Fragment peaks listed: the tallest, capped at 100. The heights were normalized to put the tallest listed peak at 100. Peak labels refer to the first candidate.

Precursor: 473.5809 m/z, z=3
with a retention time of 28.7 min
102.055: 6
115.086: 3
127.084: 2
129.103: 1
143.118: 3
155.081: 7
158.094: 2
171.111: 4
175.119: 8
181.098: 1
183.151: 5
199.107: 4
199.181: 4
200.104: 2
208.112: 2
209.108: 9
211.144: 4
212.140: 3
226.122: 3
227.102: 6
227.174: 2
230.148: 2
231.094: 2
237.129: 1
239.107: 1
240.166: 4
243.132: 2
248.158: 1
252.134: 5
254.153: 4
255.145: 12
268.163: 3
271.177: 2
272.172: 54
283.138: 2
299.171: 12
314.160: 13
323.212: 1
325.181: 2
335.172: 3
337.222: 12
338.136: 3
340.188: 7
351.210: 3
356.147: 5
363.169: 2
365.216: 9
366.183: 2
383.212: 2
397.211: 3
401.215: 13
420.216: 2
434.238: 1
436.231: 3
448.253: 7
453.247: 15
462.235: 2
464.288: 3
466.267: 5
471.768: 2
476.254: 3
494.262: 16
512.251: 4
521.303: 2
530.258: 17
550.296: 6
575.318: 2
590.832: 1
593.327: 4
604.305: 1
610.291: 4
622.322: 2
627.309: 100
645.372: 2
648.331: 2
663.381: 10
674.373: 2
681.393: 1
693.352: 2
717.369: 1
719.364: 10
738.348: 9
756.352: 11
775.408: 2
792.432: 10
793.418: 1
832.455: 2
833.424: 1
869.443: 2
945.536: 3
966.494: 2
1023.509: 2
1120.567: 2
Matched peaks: [(102.055, "immonium E"), (127.084, "PG-CO internal"), (143.118, "a_2"), (155.081, "PG internal"), (158.094, "y_1-NH3"), (171.111, "b_2"), (175.119, "y_1"), (183.151, "PL-CO internal"), (199.107, "EP-CO internal"), (200.104, "AQ internal"), (211.144, "PL internal"), (226.122, "QP internal"), (227.102, "EP internal"), (243.132, "LE internal"), (252.134, "PGP internal"), (255.145, "y_2-NH3"), (268.163, "GPL internal"), (271.177, "a_3"), (272.172, "y_2"), (283.138, "QPG internal"), (299.171, "b_3"), (314.160, "y_5++"), (338.136, "EPE-H2O internal"), (340.188, "PLE internal"), (356.147, "EPE internal"), (365.216, "PGPL internal"), (383.212, "y_3-H2O"), (397.211, "GPLE internal"), (401.215, "y_3"), (453.247, "b_5"), (494.262, "PGPLE internal"), (512.251, "y_9++"), (530.258, "y_4"), (550.296, "b_6"), (610.291, "y_5-NH3"), (627.309, "y_5"), (645.372, "b_7-H2O"), (663.381, "b_7"), (738.348, "y_6-H2O"), (756.352, "y_6"), (775.408, "b_8-NH3"), (792.432, "b_8"), (869.443, "y_7"), (966.494, "y_8"), (1023.509, "y_9"), (1120.567, "y_10")]
Peptide call: VAQPGPLEPEEPR
Certainty: high, 99%
Runners-up: none in contention
Modified residues: none | Explained intensity: 76% | Protein match: DDRGK domain-containing protein 1 (DDRGK1, Q96HY6) | Residues: 47-59 | Taxon: Homo sapiens

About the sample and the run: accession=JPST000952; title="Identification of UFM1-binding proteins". organism=Homo sapiens. Enzyme: trypsin. Measurements were performed with TripleTOF 5600 as the instrument.